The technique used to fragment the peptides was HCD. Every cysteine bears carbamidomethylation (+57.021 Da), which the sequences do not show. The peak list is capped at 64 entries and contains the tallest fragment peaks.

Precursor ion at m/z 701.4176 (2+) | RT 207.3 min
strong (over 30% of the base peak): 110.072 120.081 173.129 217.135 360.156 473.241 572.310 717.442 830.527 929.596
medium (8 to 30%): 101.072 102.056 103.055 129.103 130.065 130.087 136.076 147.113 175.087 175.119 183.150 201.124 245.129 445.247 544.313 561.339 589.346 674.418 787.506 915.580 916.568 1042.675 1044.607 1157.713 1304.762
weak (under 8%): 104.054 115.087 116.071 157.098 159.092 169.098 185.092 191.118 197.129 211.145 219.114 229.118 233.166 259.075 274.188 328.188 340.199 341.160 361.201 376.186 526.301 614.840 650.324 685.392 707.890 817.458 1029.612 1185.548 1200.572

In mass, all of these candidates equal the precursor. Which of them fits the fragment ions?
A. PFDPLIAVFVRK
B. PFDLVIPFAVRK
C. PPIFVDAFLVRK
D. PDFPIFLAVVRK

B, i.e. PFDLVIPFAVRK. Match counts for b and y ions: 6 for A, 11 for B, 2 for C and 4 for D.

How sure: 99%
Identified fragments:
| m/z | ion |
|---|---|
| 147.113 | y1 |
| 717.442 | y6 |
| 830.527 | y7 |
| 929.596 | y8 |
| 1042.675 | y9 |
| 1157.713 | y10 |
| 245.129 | b2 |
| 360.156 | b3 |
| 473.241 | b4 |
| 572.310 | b5 |
| 685.392 | b6 |
| 129.103 | y1-H2O |
| 130.087 | y1-NH3 |
| 217.135 | a2 |
| 445.247 | a4 |
| 544.313 | a5 |
| 183.150 | internal-IP-CO |
| 191.118 | internal-FA-CO |
| 201.124 | internal-DL-CO |
| 211.145 | internal-IP |
| 219.114 | internal-FA |
| 229.118 | internal-DL |
| 328.188 | internal-DLV |
| 376.186 | internal-FDL |
| 120.081 | immonium F |